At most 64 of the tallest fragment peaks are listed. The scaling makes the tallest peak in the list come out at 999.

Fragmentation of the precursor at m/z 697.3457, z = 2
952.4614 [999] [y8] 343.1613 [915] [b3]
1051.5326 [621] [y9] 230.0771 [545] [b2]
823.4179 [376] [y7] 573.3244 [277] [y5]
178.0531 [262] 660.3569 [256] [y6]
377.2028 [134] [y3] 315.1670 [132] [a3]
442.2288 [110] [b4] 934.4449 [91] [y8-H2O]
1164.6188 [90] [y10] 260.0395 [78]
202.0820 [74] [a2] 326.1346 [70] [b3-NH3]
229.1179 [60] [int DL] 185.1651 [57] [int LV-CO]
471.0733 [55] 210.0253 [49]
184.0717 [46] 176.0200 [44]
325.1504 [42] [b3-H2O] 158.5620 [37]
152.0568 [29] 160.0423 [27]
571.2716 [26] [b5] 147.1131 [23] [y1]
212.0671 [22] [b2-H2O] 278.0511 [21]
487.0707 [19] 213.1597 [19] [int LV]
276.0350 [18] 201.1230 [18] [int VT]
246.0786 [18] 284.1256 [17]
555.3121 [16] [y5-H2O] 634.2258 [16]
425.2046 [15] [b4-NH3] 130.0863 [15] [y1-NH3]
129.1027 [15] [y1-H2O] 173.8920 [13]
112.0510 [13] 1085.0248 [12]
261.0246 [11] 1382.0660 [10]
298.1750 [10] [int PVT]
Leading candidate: NDLVEYSPVTEK (prob. 0.99)
PTMs: none; Calculated mass: 1392.6773 Da; Share of listed intensity explained: 86%; Bond coverage: 8 of 11; Organism: Escherichia coli; Observed mass: 1392.677 Da

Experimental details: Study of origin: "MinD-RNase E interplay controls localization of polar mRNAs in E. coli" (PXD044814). The sample derives from Escherichia coli. The proteins underwent trypsin digestion. The peptides were measured on Q Exactive Plus. Fragment peaks have been charge-reduced to 1+ wherever their charge could be determined.